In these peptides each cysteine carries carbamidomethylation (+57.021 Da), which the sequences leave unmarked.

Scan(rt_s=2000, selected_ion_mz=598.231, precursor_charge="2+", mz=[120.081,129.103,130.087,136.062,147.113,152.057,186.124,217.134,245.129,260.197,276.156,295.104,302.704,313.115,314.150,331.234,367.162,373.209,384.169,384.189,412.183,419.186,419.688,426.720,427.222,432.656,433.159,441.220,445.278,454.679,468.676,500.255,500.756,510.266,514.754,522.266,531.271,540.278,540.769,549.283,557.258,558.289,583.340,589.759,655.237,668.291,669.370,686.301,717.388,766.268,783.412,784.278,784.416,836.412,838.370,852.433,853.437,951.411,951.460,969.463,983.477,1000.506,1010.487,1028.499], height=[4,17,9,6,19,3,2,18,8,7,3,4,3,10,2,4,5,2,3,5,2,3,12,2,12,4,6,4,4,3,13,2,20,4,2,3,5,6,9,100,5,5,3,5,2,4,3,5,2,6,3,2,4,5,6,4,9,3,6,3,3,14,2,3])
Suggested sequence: (-17.03)-QSNVEDS(+79.97)PEK [99%]
Calculated monoisotopic mass: 1194.4442 Da
Bonds covered: 6 of 9
Observed mass: 1194.447 Da
Labelled peaks: y1-H2O = 129.103 | y1-NH3 = 130.087 | y1 = 147.113 | y2 = 276.156 | b3-H2O = 295.104 | b3 = 313.115 | y3 = 373.209 | a4 = 384.189 | b4 = 412.183 | y5-H3PO4 = 557.258 | y5 = 655.237 | y6-H3PO4 = 686.301 | y6-H2O = 766.268 | y6 = 784.278

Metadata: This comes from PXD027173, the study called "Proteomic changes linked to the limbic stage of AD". The material is from Homo sapiens. Postmortem brain regions affected in the limbic stage of Alzheimer's disease (Braak III-IV) were compared with control brains by global proteomics, acetylation stoichiometry and phosphoproteomics. The regions are total hippocampus, CA1, entorhinal cortex and perirhinal cortex. Only 7 runs are deposited here, all from Alzheimer's disease tissue, mostly phosphoproteome runs. Protease: trypsin. How were the spectra acquired? On Q Exactive HF, using HCD.